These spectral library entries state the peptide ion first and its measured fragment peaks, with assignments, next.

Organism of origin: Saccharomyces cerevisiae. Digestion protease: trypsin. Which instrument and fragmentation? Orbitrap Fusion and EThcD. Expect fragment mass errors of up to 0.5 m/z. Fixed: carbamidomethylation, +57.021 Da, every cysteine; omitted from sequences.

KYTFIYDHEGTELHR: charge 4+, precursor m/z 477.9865
309.29|14 <c2+>;
366.12|19;
371.03|12;
383.72|9;
410.17|36 <c3+>;
460.24|11;
468.65|20;
469.81|20;
471.85|19;
481.82|21 <z8++>;
482.53|10;
489.86|10 <y8++>;
517.46|14;
538.31|24 <z4+>;
539.23|22;
543.59|63 <c8++>;
547.62|13;
555.46|11;
557.29|29 <c4+>;
558.34|14;
607.89|23 <c9++>;
612.36|9;
639.20|16 <z5+>;
640.11|9;
654.33|9;
670.38|19 <c5+>;
671.31|12;
677.50|47 <z11++>;
678.41|9;
685.99|14;
687.02|41 <c11++>;
687.94|20;
693.48|9;
695.21|17;
696.39|15;
697.50|10;
707.14|33;
708.01|42;
708.97|34;
712.30|14 <y6+>;
715.64|60;
716.55|100;
717.54|51;
746.27|12;
750.73|13;
751.44|76 <c12++>;
752.41|20;
759.00|12 <y12++>;
789.26|10;
801.42|25 <z13++>;
802.24|13;
807.94|11 <c13++>;
808.60|25;
825.28|24 <z7+>;
826.41|19;
827.36|12;
833.42|21 <c6+>;
834.36|10;
876.66|91 <c14++>;
877.54|19;
882.97|13 <z14++>;
896.55|9;
1085.56|10 <c8+>;
1086.58|11
Probability: 0.99

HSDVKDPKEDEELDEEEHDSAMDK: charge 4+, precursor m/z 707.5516
241.99|12 <c2+>;
316.24|12;
347.11|100;
361.92|77;
362.94|20;
363.89|22;
387.11|15;
405.32|19;
414.85|17;
415.81|17;
456.21|16 <c4+>;
457.11|11;
522.43|13;
525.96|44;
527.02|63;
527.88|28;
540.44|15;
547.82|19;
584.19|18 <c5+>;
585.24|14;
649.99|15;
671.63|29;
687.42|18;
688.34|57;
689.37|35;
690.20|41;
691.10|16;
692.36|36;
698.09|19;
701.69|18 <z12++>;
713.53|21;
766.37|42 <z13++>;
787.35|19 <z7+>;
828.07|33 <c14++>;
828.97|22;
851.42|12;
879.15|18;
880.91|25;
896.19|26;
897.00|28;
916.43|14 <z8+>;
952.71|20;
957.16|23 <c16++>;
960.91|25 <y16++>;
999.69|28;
1009.52|23;
1020.43|22;
1021.44|66 <c17++>;
1022.43|45;
1029.67|12;
1049.52|11;
1050.54|39;
1051.50|92;
1052.50|92;
1053.52|95 <c9+>;
1054.47|81;
1055.39|19;
1060.77|12;
1061.57|15 <y9+>;
1062.33|12;
1090.35|37 <c18++>;
1123.19|39 <z19++>;
1131.01|13 <y19++>;
1132.08|14
Probability: 0.99

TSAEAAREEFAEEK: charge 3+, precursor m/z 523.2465
201.12|10;
330.19|13;
460.14|17 <z4+ or b5+>;
476.02|6;
507.14|8;
513.83|11;
514.83|9;
517.21|6;
548.27|13 <c6+>;
556.28|5;
607.26|10 <z5+>;
608.37|7;
646.88|16 <z11++ or b12++>;
655.38|9;
666.53|5;
673.25|5;
680.63|8;
682.67|18;
704.29|20 <c7+>;
717.68|5;
719.54|6;
727.52|6;
730.03|5;
736.26|18 <z6+>;
737.26|6;
744.72|8;
799.74|7;
833.37|19 <c8+>;
834.41|8;
845.37|5;
865.25|11 <z7+>;
866.29|7;
901.32|14;
902.52|6;
909.45|6;
915.36|10;
957.30|5;
958.30|6;
962.34|7 <c9+>;
963.54|6;
985.52|9;
986.51|20;
987.48|20;
988.42|13;
1000.52|7;
1001.35|7;
1002.34|16;
1017.41|7;
1018.39|13;
1019.44|18;
1020.45|8;
1021.35|7;
1027.68|10;
1028.69|43;
1029.55|56;
1030.49|41;
1031.46|51;
1044.52|17;
1045.44|87;
1046.47|83;
1047.44|100;
1048.50|62;
1109.49|24 <c10+>;
1110.36|14
Probability: 0.95

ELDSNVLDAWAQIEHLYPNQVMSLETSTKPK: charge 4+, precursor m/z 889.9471
356.11|16 <z3+>;
357.26|10;
429.03|11;
429.91|14;
458.23|11;
537.11|9;
545.28|11;
560.19|16 <y5+>;
575.21|9;
576.25|12 <c5+>;
645.39|16 <z6+>;
646.34|26;
647.35|10;
667.05|25;
667.85|12;
723.89|10;
774.40|18 <z7+>;
788.24|10 <c7+>;
854.27|100 <z15++>;
855.02|24;
859.04|10;
862.26|17;
862.93|9;
864.27|9;
865.99|13;
866.90|42;
881.37|59;
882.14|55;
884.71|91;
885.55|69;
886.39|41;
887.44|19;
892.00|62;
903.37|17 <c8+ or y8+>;
904.39|12;
910.69|52 <z16++>;
911.60|29;
918.91|14;
930.04|18;
930.93|11;
967.25|9;
979.12|17 <z17++>;
1029.51|9;
1033.28|15;
1038.12|9;
1039.42|22;
1043.65|13 <z18++>;
1062.23|36 <z28+++>;
1063.61|20;
1067.57|29;
1069.06|13;
1086.44|17;
1100.74|32;
1112.32|13;
1113.65|19 <c19++>;
1138.43|22;
1142.47|10;
1143.72|10;
1157.88|10;
1161.62|9;
1334.73|21;
1602.86|12;
1706.95|12 <z15+>;
1782.27|20
Probability: 0.99

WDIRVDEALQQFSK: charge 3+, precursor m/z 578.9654
218.16|20 <z2+>;
356.18|24;
357.10|11;
365.29|17 <z3+>;
366.05|16;
435.09|12;
525.70|11 <z9++>;
562.34|11;
563.83|12;
569.23|23;
570.16|21;
588.23|51 <c4+>;
589.29|15;
621.33|29 <z5+>;
653.06|23 <z11++>;
672.40|11;
687.37|72 <c5+>;
688.41|36;
707.86|14;
709.45|18 <z12++>;
716.78|10;
720.63|13;
735.47|11;
745.07|13;
765.28|10;
767.06|25 <z13++>;
771.31|10;
772.09|17;
772.90|16;
802.52|33 <c6+>;
803.41|90 <c13++>;
804.28|30;
805.42|32 <z7+>;
823.39|22;
830.72|16;
835.69|11;
838.29|20;
931.45|39 <c7+>;
932.53|21;
934.48|18 <z8+>;
936.36|17;
964.01|12;
1002.37|17 <c8+>;
1005.69|10;
1022.40|12;
1028.59|11;
1049.38|44 <z9+>;
1050.35|37;
1051.54|11;
1111.38|11;
1113.51|11;
1115.57|49 <c9+>;
1116.48|22;
1135.85|15;
1139.69|18;
1140.46|45;
1141.51|32;
1148.57|20 <z10+>;
1150.67|23;
1155.52|19;
1156.64|54;
1157.64|100;
1158.53|35;
1159.68|22
Probability: 0.99